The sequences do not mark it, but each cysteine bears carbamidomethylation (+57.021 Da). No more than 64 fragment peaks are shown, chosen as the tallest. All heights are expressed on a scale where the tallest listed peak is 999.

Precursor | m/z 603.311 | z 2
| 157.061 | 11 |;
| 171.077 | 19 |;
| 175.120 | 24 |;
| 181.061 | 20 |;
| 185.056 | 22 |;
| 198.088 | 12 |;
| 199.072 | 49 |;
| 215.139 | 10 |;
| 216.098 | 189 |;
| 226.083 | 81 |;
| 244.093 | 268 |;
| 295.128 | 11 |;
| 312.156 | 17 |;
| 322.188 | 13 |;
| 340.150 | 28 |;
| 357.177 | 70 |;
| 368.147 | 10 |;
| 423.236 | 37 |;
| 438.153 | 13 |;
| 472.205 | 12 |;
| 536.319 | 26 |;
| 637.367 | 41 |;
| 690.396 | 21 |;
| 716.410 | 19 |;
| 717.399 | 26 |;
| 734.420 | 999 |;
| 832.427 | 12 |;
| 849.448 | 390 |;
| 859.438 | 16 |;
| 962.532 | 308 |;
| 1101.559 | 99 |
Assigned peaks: 175.120: y1+ +R | 322.188: y2+ +F | 423.236: y3+ +T | 536.319: y4+ +L | 637.367: y5+ +T | 734.420: y6+ +P | 849.448: y7+ +D | 962.532: y8+ +I | 244.093: b2+ +NE | 357.177: b3+ +I | 472.205: b4+ +D | 716.410: y6-H2O+ | 717.399: y6-NH3+ | 832.427: y7-NH3+ | 226.083: b2-H2O+ | 340.150: b3-NH3+ | 216.098: a2+ | 215.139: int(TL)
Possible sequences:
1. NEIDPTLTFR - near certain
Bonds covered: 8 of 9
Source protein: Succinate dehydrogenase [ubiquinone] iron-sulfur subunit, mitochondrial (LOC113494956, A0A7E5VLX4)
Precursor neutral mass: 1204.607 Da
Order taken from the database: N1-E2

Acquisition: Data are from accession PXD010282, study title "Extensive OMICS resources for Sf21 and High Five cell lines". Organisms in this study: Spodoptera frugiperda and Trichoplusia ni. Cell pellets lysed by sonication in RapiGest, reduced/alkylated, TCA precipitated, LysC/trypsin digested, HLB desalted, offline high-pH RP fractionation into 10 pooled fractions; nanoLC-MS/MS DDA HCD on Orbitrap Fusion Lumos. Conditions of this sample: strain: High Five; material: cells; extract: tryptic peptides, high pH reversed-phase prefractionated; method: MaxQuant Andromeda peak list, HCD FTMS. The protein sample was treated with trypsin for digestion. Where isotope peaks gave a fragment's charge, it was converted to its singly charged m/z.